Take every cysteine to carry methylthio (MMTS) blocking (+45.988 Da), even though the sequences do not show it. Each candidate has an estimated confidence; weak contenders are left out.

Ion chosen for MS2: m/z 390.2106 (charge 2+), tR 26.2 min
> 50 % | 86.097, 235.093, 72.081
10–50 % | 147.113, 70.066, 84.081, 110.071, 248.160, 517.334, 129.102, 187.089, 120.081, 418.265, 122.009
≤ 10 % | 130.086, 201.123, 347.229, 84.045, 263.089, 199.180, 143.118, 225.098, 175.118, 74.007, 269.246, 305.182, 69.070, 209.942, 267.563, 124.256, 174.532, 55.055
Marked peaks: 147.113 [y1 +K] | 248.160 [y2 +T] | 347.229 [y3 +V] | 418.265 [y4 +A] | 517.334 [y5 +V] | 263.089 [b2 +CL] | 129.102 [y1-H2O] | 130.086 [y1-NH3] | 201.123 [y4-NH3^2] | 122.009 [a1] | 235.093 [a2] | 72.081 [imm. V] | 84.081 [imm. K-NH3] | 86.097 [imm. L/I]
Top hit: CLVAVTK (high)
Modifications: only the fixed ones
Molecular formula: C33H62N8O9S2
Calculated mass: 778.4081 Da
Intensity explained: 71%
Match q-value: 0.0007
Neutral mass: 778.407 Da
Order not shown by the fragments: C1-L2

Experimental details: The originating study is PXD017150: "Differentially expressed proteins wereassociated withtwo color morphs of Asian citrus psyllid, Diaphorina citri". The biological source of the sample is Diaphorina citri. Digested with trypsin. Acquisition instrument: Q Exactive.